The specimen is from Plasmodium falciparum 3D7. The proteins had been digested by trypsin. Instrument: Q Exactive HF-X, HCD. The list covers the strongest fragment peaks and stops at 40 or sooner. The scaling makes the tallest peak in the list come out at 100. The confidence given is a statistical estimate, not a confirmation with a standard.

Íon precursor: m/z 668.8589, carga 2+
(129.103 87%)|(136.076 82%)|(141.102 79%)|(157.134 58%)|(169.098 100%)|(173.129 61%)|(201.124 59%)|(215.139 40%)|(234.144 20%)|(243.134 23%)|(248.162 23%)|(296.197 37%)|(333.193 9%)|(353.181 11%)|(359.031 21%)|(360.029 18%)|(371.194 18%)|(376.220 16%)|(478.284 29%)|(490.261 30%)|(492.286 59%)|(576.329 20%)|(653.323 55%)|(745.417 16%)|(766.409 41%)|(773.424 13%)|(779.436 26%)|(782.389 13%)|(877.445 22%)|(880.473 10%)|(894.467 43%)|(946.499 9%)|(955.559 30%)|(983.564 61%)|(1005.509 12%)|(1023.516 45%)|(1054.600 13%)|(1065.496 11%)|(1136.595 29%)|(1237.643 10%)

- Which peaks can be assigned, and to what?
  - y1-H2O, 129.103
- imm. Y, 136.076
- a2, 173.129
- b2, 201.124
- y6, 653.323
- y9, 1023.516
- y8, 894.467
- y7, 766.409
- internal TL, 215.139
- b3-H2O, 296.197
- y5, 490.261
- y10, 1136.595
- internal LE, 243.134
- y2, 248.162
- y8-NH3, 877.445
- internal LEQ, 371.194
- y4, 376.220
- y9-H2O, 1005.509
- internal LEQ-H2O, 353.181
- y11, 1237.643

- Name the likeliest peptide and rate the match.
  {"VTLEQLYNGATK": "99%"}

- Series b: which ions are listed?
  b2.

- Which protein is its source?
  HSP40, subfamily A (PF3D7_1437900, Q8IL88), residues 128 to 139.

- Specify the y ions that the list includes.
  y2, y4, y5, y6, y7, y8, y9, y10 and y11.

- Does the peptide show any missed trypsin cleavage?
  None present.